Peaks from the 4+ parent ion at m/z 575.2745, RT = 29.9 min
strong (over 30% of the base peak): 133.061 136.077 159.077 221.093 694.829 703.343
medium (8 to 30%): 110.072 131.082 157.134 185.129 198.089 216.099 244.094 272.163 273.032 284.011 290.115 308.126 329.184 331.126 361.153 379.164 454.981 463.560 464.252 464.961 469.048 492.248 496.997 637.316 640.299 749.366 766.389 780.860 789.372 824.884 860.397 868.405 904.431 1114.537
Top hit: YGSALASAGDPGHPNHPLHASQN - 0.99
Modified residues: none
Elemental formula: C98H144N32O33
Explained intensity: 83%
Cleavages seen: 11 of 22
Protein: E3 ubiquitin-protein ligase UBR5 (UBR5, O95071)
Protein positions: 1855-1877
Neutral mass: 2297.069 Da
Order not shown by the fragments: Y1-G2, G9-D10, P11-H13, P14-H16, P17-Q22
Peak identities: 110.072 imm(H); 131.082 internal-SA-CO; 133.061 y1; 136.077 imm(Y); 157.134 internal-AL-CO; 159.077 internal-SA; 185.129 internal-AL; 198.089 internal-SQ-H2O; 216.099 internal-SQ; 221.093 b2; 244.094 y2-NH3; 272.163 internal-SAL; 290.115 b3-H2O; 308.126 b3; 329.184 internal-GSAL; 331.126 y3-NH3; 361.153 b4-H2O; 379.164 b4; 464.252 a5; 492.248 b5; 640.299 internal-PGHPNH; 694.829 y13-NH3 2+; 703.343 y13 2+; 749.366 y7-NH3; 766.389 y7; 780.860 y15-NH3 2+; 789.372 y15 2+; 824.884 y16 2+; 868.405 y17 2+; 1114.537 y10

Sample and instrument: Sample species: Homo sapiens. Fragmentation | HCD.